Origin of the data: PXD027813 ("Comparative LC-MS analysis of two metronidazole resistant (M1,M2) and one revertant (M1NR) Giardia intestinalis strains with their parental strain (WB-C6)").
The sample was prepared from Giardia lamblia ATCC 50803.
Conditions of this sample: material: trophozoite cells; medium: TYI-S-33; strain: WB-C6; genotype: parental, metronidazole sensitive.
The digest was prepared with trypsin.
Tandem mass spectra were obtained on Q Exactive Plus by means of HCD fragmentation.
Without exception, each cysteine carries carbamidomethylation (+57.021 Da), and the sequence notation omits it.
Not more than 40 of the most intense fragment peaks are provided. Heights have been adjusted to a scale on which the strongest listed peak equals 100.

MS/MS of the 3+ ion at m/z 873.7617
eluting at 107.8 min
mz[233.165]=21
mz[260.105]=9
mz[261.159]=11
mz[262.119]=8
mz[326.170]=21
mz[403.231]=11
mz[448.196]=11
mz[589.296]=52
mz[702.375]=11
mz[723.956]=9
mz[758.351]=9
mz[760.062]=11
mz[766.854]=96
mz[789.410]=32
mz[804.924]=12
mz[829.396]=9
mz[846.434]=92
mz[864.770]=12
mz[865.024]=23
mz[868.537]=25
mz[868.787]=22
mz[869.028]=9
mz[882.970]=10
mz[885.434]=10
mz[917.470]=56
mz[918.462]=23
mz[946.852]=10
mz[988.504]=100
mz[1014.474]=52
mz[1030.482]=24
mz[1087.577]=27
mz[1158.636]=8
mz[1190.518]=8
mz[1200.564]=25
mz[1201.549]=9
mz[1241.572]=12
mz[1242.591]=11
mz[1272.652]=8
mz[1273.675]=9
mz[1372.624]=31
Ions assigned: 403.231: y3 +VER, 589.296: y5 +GE, 702.375: y6 +L, 789.410: y7 +S, 846.434: y8 +G, 917.470: y9 +A, 988.504: y10 +A, 1087.577: y11 +V, 1272.652: y13 +NA, 885.434: b8, 1014.474: b9 +E, 1200.564: b10 +W, 766.854: b13^2 +FNA, 829.396: y8-17, 758.351: b13-17^2, 262.119: internal-FN, 448.196: internal-WFN
Best candidate: (+42.01)-TDSKPNTVEWFNAVAAGSLGEVER
ID confidence: near certain, 99%
PTMs: acetylation on the N-terminus | Elemental formula: C114H175N31O40 | Precursor mass error: +0.8 ppm | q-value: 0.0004 | Organism: Giardia intestinalis | Residues the ladder does not order: T1-V8, N12-A13, G20-E21, V22-R24